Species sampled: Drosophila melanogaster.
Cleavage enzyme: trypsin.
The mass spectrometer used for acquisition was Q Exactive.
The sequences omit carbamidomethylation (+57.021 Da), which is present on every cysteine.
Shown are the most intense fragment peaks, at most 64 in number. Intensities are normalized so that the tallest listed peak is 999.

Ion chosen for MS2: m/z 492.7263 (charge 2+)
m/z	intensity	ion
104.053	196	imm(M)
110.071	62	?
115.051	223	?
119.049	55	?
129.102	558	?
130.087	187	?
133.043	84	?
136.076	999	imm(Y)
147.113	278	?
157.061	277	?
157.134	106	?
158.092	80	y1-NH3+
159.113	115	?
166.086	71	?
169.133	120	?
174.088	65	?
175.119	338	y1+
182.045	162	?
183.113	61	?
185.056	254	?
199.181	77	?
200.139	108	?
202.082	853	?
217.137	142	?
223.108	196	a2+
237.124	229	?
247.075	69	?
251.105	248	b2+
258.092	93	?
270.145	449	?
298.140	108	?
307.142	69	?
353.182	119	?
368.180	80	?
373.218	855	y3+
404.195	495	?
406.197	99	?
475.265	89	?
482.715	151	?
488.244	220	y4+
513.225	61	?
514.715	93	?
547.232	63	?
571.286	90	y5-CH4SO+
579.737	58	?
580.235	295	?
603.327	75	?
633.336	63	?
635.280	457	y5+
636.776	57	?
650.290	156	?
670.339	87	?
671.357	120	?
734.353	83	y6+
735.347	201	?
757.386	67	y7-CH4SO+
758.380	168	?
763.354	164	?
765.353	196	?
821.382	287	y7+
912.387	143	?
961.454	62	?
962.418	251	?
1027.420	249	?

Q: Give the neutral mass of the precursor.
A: Applying (m/z − 1.00728) × 2 yields 983.438 Da.

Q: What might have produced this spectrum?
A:
1) YSVM[Oxidation]DPTR	0.99

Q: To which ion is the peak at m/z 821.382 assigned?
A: m/z 821.382 is due to y7+, that is, the last 7 residues (SVMDPTR), charge 1+.

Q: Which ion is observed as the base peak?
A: m/z 136.076, ion imm(Y), the immonium ion of tyrosine.

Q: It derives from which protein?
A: WD repeat-containing protein on Y chromosome (WDY, B4F7L9), residues 633 to 640.